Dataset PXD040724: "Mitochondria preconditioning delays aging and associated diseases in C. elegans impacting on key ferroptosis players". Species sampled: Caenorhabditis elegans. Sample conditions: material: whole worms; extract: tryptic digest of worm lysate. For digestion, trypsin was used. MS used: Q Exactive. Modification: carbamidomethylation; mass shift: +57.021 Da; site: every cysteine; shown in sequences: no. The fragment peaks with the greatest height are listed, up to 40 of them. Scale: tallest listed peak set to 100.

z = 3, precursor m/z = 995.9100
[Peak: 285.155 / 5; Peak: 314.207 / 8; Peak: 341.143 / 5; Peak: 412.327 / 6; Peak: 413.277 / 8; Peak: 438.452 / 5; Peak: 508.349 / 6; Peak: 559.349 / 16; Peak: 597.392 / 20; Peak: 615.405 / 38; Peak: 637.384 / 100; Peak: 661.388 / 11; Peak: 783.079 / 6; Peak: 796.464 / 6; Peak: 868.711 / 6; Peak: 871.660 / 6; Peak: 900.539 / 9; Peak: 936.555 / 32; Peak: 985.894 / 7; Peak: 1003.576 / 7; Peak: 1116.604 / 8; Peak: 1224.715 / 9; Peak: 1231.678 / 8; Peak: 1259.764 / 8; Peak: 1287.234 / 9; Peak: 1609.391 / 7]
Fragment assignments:
mz,ion
314.207,b3
413.277,b4
508.349,b5-18
559.349,y5
661.388,y13^2
796.464,y15^2
900.539,y8
1224.715,b11
1287.234,y24^2
Suggested sequence: SIIVILDLLDEIGRNPPAGVELVPTLTK, 0.90
Modified residues: none | Elemental formula: C136H233N33O41 | Calculated monoisotopic mass: 2984.7162 Da